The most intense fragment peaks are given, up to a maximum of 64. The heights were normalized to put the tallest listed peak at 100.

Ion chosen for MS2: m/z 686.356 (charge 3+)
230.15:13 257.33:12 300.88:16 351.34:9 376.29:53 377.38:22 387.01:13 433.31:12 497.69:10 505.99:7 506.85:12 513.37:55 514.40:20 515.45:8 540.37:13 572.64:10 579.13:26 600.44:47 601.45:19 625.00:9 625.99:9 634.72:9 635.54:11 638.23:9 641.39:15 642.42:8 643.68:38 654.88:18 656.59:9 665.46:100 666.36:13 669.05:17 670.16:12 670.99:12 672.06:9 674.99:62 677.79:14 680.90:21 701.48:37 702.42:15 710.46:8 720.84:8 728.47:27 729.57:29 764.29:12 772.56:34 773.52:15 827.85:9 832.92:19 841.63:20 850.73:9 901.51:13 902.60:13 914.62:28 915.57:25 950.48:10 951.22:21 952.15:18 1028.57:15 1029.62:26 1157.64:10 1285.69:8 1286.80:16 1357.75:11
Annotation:
376.29  y1+ +K(tmt)
513.37  y2+ +H
257.33  y2++
600.44  y3+ +S
300.88  y3++
701.48  y4+ +T
351.34  y4++
772.56  y5+ +A
387.01  y5++
901.51  y6+ +E
1029.62  y7+ +Q
572.64  y8++ +N
665.46  y9++ +W
540.37  b2+ +(tmt)-FY
641.39  b3+ +T
728.47  b4+ +S
914.62  b5+ +W
1028.57  b6+ +N
579.13  b7++ +Q
1285.69  b8+ +E
643.68  b8++
729.57  b10++ +AT
841.63  b12++ +SH
656.59  y9-H2O++
710.46  b4-H2O+
505.99  b6-H2O++
514.40  y2+ isotope
601.45  y3+ isotope
642.42  b3+ isotope
702.42  y4+ isotope
773.52  y5+ isotope
Best hit: (tmt)-FYTSWNQEATSHK(tmt) (firm, 99%)
Modifications: a TMT 6/10/11-plex tag on the N-terminus and a TMT 6/10/11-plex tag on K13
Chemical formula: C88[13C]8H139N21[15N]2O27
Theoretical neutral mass: 2056.0420 Da
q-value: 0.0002
Protein: Sacsin (SACS, Q9NZJ4)
Location: 4397-4409
Species: Homo sapiens
Residues whose order the peaks leave open: F1-Y2

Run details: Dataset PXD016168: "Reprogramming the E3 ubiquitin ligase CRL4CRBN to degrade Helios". Sample source (organism): Homo sapiens. Proteolytic enzyme: trypsin. Acquisition details: instrument Orbitrap Fusion Lumos, fragmentation CID. Expect fragment mass errors of up to 0.5 m/z.